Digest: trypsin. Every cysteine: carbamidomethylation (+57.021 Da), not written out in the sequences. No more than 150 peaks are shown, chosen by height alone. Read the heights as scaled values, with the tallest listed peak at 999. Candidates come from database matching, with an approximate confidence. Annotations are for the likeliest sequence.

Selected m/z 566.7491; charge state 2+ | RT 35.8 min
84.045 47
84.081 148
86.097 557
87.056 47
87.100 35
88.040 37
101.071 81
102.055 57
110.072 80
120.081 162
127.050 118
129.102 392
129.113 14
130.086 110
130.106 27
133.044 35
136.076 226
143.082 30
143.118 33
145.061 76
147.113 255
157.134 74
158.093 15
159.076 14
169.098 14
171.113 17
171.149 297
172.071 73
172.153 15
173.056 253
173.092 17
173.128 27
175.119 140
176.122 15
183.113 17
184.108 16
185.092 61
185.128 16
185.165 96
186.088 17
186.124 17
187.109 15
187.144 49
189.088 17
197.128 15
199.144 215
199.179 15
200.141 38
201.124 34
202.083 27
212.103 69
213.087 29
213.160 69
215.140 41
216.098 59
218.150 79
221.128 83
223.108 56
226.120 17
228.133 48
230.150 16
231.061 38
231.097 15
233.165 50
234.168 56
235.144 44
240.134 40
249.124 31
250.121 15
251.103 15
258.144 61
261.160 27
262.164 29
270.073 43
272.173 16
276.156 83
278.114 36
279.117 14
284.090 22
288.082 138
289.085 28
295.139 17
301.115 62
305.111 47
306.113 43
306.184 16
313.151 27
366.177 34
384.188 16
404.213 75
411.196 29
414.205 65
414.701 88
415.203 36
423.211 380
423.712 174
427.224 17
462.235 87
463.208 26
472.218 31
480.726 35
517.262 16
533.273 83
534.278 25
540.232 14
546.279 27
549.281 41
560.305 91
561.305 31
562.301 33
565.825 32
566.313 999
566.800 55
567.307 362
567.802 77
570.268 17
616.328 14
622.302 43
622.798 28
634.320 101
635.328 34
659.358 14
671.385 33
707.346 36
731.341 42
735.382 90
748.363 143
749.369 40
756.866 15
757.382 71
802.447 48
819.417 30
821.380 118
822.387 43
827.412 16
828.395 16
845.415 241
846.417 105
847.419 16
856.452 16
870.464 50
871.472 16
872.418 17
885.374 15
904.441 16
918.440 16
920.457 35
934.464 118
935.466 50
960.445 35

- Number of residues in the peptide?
  10 residues.

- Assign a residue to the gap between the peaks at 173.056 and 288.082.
  Delta = 115.026; match: aspartate (D) (residue mass 115.027).

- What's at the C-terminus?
  Lysine, i.e. K.

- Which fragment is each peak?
  84.045 imm(E-H2O), 84.081 imm(K-NH3), 87.056 imm(N), 88.040 imm(D), 102.055 imm(E), 129.102 y1-H2O, 130.086 y1-NH3, 130.106 y1-H2O 13C, 145.061 a2, 147.113 y1, 173.056 b2, 258.144 y2-H2O, 270.073 b3-H2O, 276.156 y2, 288.082 b3, 289.085 b3 13C, 295.139 internal-PNT-H2O, 313.151 internal-PNT, 384.188 internal-PNTA, 414.205 y7-H2O++, 414.701 y7-NH3++, 415.203 y7-NH3++ 13C, 423.211 y7++, 423.712 y7++ 13C, 462.235 y3, 480.726 y8++, 533.273 y4, 534.278 y4 13C, 570.268 internal-PNTAW, 634.320 y5, 635.328 y5 13C, 731.341 y6-NH3, 748.363 y6, 749.369 y6 13C, 827.412 y7-H2O, 828.395 y7-NH3, 845.415 y7, 846.417 y7 13C, 847.419 y7 13C2, 960.445 y8

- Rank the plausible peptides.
  GDDPNTAWEK
Reliability: very high

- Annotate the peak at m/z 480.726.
  That's y8++ at m/z 480.726, in other words the last 8 residues (DPNTAWEK), charge 2+.

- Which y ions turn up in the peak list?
  y1, y2, y3, y4, y5, y6, y7 and y8.

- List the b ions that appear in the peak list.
  b2 and b3.

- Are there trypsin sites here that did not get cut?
  Count: 0.